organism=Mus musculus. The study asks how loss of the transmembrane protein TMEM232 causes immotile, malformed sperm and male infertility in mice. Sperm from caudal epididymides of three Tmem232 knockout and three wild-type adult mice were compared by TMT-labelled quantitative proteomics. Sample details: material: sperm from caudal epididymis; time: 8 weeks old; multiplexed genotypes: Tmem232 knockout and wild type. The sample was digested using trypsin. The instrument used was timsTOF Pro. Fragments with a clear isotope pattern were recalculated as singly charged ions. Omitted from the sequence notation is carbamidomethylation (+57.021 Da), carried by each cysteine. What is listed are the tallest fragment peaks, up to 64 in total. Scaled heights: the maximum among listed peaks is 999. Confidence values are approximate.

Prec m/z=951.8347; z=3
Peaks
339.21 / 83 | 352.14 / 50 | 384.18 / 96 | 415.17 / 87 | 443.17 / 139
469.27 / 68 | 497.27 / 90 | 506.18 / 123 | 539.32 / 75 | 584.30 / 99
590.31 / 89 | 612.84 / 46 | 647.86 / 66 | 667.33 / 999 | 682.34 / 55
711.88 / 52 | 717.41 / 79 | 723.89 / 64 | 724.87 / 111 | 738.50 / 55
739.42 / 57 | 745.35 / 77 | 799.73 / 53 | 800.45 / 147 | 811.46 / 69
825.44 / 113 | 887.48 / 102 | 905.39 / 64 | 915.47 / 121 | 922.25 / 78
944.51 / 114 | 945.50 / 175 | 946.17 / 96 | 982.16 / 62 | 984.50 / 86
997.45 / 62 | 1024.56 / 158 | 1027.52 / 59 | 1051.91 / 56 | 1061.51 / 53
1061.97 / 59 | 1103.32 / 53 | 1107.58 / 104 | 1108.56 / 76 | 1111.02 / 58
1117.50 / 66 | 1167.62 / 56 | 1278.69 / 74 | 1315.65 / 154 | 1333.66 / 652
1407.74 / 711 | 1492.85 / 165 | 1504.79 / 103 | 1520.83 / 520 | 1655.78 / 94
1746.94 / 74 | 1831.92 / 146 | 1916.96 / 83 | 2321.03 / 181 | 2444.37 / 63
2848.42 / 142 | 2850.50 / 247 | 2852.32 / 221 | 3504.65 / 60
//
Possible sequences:
1. VKEEPLQLSPTANIPEYGSPISEVQK 0.90
Molecular formula: C127H205N31O43 | Precursor mass error: +0.5 ppm | Bond coverage: 9 of 25 | Protein: Protein FAM221B (Fam221b, Q8C627) | Species: Mus musculus | Precursor neutral mass: 2852.482 Da
Assigned peaks: 384.18 (int PTAN) | 469.27 (b8++) | 497.27 (int PTANI) | 539.32 (int PLQLS) | 590.31 (y5) | 667.33 (y12++) | 800.45 (y7) | 887.48 (y8) | 915.47 (y17++) | 944.51 (y9) | 946.17 (precursor-NH3+++) | 1024.56 (b9) | 1027.52 (b19++) | 1107.58 (y10) | 1167.62 (b22-NH3++) | 1315.65 (y12-H2O) | 1333.66 (y12) | 1407.74 (b13) | 1520.83 (b14) | 1746.94 (b16) | 1916.96 (y18)